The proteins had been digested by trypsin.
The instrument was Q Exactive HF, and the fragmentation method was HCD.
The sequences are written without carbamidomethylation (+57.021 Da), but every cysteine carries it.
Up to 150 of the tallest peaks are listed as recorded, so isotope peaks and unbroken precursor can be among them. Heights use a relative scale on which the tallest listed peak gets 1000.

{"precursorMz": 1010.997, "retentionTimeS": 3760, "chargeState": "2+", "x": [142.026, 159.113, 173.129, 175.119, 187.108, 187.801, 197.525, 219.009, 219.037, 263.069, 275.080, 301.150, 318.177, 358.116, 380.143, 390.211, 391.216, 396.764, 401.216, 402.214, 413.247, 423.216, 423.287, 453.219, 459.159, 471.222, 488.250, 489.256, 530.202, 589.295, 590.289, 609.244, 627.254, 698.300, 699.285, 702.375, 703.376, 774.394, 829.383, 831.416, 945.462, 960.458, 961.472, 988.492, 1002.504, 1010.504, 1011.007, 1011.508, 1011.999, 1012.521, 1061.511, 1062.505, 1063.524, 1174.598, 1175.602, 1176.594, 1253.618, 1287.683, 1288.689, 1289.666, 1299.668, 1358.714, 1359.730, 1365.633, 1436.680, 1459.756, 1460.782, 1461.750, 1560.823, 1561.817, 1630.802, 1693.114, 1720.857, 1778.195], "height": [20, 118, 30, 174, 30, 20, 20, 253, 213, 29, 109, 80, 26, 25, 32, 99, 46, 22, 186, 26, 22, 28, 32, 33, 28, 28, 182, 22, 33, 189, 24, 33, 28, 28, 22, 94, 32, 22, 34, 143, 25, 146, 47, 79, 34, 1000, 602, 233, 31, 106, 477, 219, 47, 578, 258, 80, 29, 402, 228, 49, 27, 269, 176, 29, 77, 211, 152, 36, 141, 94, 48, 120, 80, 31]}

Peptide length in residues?
18 residues long.

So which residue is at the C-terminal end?
Arginine [R].

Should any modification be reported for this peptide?
No, there is none to report.

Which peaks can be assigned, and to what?
175.12 y1; 401.22 y3; 488.25 y4; 589.30 y5; 702.38 y6; 831.42 y7; 960.46 y8; 1174.60 y10; 1287.68 y11; 1358.71 y12; 1459.76 y13; 1560.82 y14; 1720.86 y15; 187.11 b2; 301.15 b3; 1061.51 b10; 471.22 y4-NH3; 829.38 b8-H2O; 159.11 a2; 275.08 int(NC); 489.26 y4 iso1; 703.38 y6 iso1; 1062.51 b10 iso1; 1175.60 y10 iso1; 1288.69 y11 iso1; 1561.82 y14 iso1

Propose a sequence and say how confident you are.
{"SVNCTTALLTEEITSPER": "confident, 99%"}

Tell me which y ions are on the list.
y1, y3, y4, y5, y6, y7, y8, y10, y11, y12, y13, y14 and y15.

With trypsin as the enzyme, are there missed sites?
None.